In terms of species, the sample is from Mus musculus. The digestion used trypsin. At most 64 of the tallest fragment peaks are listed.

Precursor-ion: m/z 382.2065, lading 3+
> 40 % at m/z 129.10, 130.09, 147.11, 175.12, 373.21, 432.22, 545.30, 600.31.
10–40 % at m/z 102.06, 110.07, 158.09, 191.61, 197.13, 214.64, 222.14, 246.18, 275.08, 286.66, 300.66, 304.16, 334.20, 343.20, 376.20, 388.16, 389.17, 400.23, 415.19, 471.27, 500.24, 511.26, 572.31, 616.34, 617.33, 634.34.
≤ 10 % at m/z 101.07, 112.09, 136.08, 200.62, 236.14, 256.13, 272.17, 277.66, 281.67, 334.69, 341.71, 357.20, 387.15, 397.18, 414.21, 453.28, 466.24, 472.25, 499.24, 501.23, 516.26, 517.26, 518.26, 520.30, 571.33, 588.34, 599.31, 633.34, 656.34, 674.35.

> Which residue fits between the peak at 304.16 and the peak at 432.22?
Observed 128.06, residue mass 128.06, matched to glutamine (Q).

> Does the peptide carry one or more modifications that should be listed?
Modifications to report: none.

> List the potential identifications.
RKDAELQER
P(correct): 99%
Next best: none

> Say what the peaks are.
imm. Q: 101.07
imm. E: 102.06
imm. R-NH3: 112.09
y1-NH3: 158.09
y1: 175.12
b3-H2O++: 191.61
b3++: 200.62
b4++: 236.14
b5++: 300.66
y2: 304.16
b6++: 357.20
prec-H2O+++: 376.20
b3: 400.23
y3-H2O: 414.21
y3-NH3: 415.19
y3: 432.22
b4: 471.27
internal-ELQE: 500.24
y4: 545.30
a5: 572.31
b5: 600.31
y5-H2O: 656.34
y5: 674.35